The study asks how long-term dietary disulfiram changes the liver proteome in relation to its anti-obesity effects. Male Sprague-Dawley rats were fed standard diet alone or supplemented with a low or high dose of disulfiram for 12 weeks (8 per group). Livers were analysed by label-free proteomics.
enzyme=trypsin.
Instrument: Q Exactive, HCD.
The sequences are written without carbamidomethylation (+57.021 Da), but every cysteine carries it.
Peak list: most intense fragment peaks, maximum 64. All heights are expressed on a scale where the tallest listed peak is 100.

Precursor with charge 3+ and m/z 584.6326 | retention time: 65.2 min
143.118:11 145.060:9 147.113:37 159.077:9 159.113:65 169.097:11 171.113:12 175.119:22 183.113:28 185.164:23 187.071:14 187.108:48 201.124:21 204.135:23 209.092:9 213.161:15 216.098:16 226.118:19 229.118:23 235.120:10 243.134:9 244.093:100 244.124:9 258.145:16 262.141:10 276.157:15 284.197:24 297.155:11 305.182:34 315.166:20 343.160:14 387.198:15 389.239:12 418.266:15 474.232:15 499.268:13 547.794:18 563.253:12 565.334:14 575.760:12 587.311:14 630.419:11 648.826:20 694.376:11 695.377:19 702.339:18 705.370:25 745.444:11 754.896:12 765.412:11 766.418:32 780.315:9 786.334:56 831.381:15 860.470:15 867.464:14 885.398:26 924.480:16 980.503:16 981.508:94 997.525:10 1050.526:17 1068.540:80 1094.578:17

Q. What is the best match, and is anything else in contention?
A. GGEVLDSPHDDIKLEK
Match confidence: 0.99

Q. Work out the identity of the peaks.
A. b3 244.09, y1 147.11, y12^2+ 705.37, a4 315.17, y11^2+ 648.83, y9^2+ 547.79, y9 1094.58, y8-17 980.50, y2-18 258.15, a3 216.10, y7 860.47, y2 276.16, b4 343.16, y8^2+ 499.27, y13^2+ 754.90, y3 389.24, y5 630.42, y6 745.44, y8 997.53
Likely co-fragmented peptide: VSGGTAEFITGK, charge 2, m/z 583.81; its peaks: b2 187.11, y2 204.14, y3 305.18, y4 418.27, y5 565.33, y6 694.38, y7 765.41